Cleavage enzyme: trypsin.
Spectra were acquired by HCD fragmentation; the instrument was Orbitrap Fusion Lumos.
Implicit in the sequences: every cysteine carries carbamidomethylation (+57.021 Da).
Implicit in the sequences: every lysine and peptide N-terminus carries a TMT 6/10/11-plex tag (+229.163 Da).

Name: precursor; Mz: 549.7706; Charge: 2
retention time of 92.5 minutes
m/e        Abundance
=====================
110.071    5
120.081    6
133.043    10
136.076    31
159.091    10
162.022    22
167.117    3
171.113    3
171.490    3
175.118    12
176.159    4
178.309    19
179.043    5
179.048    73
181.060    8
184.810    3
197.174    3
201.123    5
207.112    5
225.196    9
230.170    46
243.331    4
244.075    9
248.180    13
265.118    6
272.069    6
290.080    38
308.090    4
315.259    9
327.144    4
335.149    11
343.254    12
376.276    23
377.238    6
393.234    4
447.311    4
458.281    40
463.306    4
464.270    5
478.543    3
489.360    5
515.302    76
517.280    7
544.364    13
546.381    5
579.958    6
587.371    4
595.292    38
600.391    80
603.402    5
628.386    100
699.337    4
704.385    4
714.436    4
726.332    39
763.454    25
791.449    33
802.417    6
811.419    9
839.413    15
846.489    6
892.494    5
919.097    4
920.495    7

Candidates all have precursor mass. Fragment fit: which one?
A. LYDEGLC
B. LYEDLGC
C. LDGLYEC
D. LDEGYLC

Candidate C: LDGLYEC. Matched b and y fragment ions: 3 for A, 3 for B, 8 for C and 4 for D.

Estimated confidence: 0.98
Fragment annotation:
133.043 → imm. C(cam)
136.076 → imm. Y
171.113 → internal GL
179.048 → y1+
230.170 → cleaved tag
290.080 → y2-H2O+
308.090 → y2+
315.259 → a1+
343.254 → b1+
458.281 → b2+
515.302 → b3+
600.391 → a4+
628.386 → b4+
763.454 → a5+
791.449 → b5+
892.494 → a6+
920.495 → b6+